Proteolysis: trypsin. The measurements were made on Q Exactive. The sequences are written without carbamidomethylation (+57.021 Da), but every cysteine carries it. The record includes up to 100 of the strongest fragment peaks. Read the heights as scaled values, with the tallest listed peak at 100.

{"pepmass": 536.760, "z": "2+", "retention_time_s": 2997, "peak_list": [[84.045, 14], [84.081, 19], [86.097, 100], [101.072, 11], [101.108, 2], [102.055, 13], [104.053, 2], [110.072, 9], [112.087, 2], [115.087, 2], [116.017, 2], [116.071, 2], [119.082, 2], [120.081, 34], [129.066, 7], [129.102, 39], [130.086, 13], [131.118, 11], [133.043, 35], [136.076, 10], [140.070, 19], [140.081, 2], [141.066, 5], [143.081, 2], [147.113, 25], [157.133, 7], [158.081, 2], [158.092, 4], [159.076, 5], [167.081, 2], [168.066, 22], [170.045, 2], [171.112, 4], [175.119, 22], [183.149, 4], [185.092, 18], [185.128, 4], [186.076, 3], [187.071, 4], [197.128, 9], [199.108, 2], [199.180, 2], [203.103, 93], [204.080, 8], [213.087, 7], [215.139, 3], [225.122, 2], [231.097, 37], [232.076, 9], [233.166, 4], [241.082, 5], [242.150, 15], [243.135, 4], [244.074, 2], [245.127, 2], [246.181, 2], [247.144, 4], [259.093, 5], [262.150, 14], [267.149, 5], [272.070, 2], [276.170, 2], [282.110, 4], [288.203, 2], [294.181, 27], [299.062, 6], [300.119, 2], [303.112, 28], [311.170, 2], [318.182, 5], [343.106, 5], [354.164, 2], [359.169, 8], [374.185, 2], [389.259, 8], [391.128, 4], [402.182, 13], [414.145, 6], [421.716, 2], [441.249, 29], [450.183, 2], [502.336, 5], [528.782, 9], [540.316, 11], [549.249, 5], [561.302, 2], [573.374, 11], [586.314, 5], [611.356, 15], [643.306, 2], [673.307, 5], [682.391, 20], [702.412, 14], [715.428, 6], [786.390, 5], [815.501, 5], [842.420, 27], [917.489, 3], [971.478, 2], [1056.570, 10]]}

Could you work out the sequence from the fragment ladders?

At charge 2+, a precursor m/z of 536.760 gives a neutral mass of 1071.505 Da.

From a start of water plus a proton (19.018), the y ions read from the C-terminal end:
y1 147.113: +128.095 = K
y2 294.181: +147.068 = F
y3 441.249: +147.068 = F
y4 540.316: +99.067 = V
y5 611.356: +71.040 = A
y6 682.391: +71.035 = A
y7 842.420: +160.029 = C(+57.02)
Last y -> MH+ (whole peptide): 230.09 = maybe E + T, or M + V; order not shown

The b series is read from the N-terminus and starts from a proton (1.007):
b2 231.097: +230.090 = maybe E + T, or M + V; order not shown
b3 391.128: +160.031 = C(+57.02)

Combined: [gap 230.090]CAAVFFK. These steps give only the mass of each gap.

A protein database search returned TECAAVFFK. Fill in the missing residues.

230.090 = TE (calculated 230.090)
Peptide mass: 1071.506 Da (calculated).

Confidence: 99%
Identified fragments: {"imm(E-18)": 84.045, "imm(K-17)": 84.081, "imm(K)": 101.108, "imm(E)": 102.055, "imm(F)": 120.081, "y1-18": 129.102, "y1-17": 130.086, "imm(C(cam))": 133.043, "y1": 147.113, "a2": 203.103, "b2-18": 213.087, "b2": 231.097, "int(AAV)": 242.150, "y4-17^2": 262.150, "y2-18": 276.170, "y2": 294.181, "int(CAA)": 303.112, "int(AVF)": 318.182, "b3": 391.128, "int(CAAV)": 402.182, "y7^2": 421.716, "y3": 441.249, "y4": 540.316, "y5": 611.356, "y6": 682.391, "y7": 842.420}
Probable second peptide in the scan: EEIEAITLR (2+), giving y1 175.119, b2 259.093, y2 288.203, y4 502.336, y5 573.374, y6 702.412, b7 786.390, y7 815.501